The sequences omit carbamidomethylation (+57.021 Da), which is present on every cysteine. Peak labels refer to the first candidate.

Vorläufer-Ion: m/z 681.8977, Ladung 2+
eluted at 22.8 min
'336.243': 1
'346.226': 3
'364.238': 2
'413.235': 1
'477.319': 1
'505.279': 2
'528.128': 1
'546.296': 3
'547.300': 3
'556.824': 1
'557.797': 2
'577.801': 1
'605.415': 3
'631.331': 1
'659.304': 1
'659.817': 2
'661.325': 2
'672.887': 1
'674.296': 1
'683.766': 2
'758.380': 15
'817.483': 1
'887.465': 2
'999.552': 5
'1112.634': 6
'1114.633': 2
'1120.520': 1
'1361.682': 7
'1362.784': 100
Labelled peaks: 546.296 is y(5), 661.325 is y(6), 758.380 is y(7), 999.552 is y(9), 1112.634 is y(10), 556.824 is y(10)^2, 364.238 is b(3), 477.319 is b(4), 605.415 is b(5), 817.483 is b(7), 346.226 is b(3)-H2O, 336.243 is a(3), 672.887 is parent-H2O^2, 1362.784 is parent
Putative IDs:
1) HLILKPN[+0.9840]GSNLR: confident, 99%
PTMs: deamidation on N7
Monoisotopic mass: 1361.7779 Da
Mass error: +2.1 ppm
Cleavages seen: 6 of 11
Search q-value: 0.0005
Precursor neutral mass: 1361.781 Da

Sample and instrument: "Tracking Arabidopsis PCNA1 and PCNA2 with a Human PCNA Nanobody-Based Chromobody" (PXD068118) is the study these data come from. Sample origin: Arabidopsis thaliana. Sample conditions: material: flower buds; genotype: pPCNA1-PCNA1-TagRFP expressing; treatment: pull-down with RFP-Trap; extract: formaldehyde cross-linked RFP-Trap immunoprecipitate. Proteolysis: trypsin. Instrument | timsTOF Pro 2.